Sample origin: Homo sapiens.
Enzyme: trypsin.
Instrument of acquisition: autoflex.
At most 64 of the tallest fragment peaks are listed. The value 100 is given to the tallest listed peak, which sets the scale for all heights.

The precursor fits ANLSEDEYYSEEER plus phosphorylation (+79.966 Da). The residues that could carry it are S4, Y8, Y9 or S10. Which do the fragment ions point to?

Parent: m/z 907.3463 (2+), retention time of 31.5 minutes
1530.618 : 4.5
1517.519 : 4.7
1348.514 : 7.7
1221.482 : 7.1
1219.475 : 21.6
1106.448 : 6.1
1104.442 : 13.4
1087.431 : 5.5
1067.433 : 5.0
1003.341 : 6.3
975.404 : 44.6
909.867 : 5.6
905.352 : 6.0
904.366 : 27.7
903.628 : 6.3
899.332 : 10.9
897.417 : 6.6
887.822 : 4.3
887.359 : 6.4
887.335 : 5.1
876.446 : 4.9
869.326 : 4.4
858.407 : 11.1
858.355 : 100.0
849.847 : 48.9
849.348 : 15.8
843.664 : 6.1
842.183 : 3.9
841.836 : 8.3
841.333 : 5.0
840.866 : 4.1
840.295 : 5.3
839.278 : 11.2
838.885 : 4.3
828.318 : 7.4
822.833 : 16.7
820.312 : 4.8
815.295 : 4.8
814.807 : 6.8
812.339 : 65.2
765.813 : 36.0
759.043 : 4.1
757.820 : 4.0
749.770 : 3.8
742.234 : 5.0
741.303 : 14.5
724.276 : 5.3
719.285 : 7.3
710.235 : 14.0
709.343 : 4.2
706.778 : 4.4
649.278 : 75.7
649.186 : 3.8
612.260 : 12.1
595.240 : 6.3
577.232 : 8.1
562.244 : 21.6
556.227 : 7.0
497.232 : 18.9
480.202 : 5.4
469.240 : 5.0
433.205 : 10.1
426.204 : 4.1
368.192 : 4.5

The modified residue is S4: ANLS(ph)EDEYYSEEER. Fits S4, not Y8: b6 at 710.235, y7 at 975.404 and y9 at 1219.475. ion(s): y6 at 812.339, y7 at 975.404 and y9 at 1219.475 | fits: S4 | does not fit: Y9. Checked against y5 at 649.278, y6 at 812.339 and y7 at 975.404: S4 fits, no fit for S10.

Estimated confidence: near certain, 99%
Identified fragments: 858.36 is precursor-H3PO4^2; 649.28 is y5; 812.34 is y6; 975.40 is y7; 765.81 is y12-H3PO4^2; 904.37 is b8-H3PO4; 562.24 is y4; 1219.48 is y9; 497.23 is b5-H3PO4; 822.83 is y13-H3PO4^2; 741.30 is b7-H3PO4; 710.24 is b6; 1104.44 is y8; 612.26 is b6-H3PO4; 839.28 is b7; 433.21 is y3; 1348.51 is y10; 814.81 is y12^2; 1087.43 is y8-NH3; 1067.43 is b9-H3PO4; 1530.62 is y12-H3PO4; 368.19 is b4-H3PO4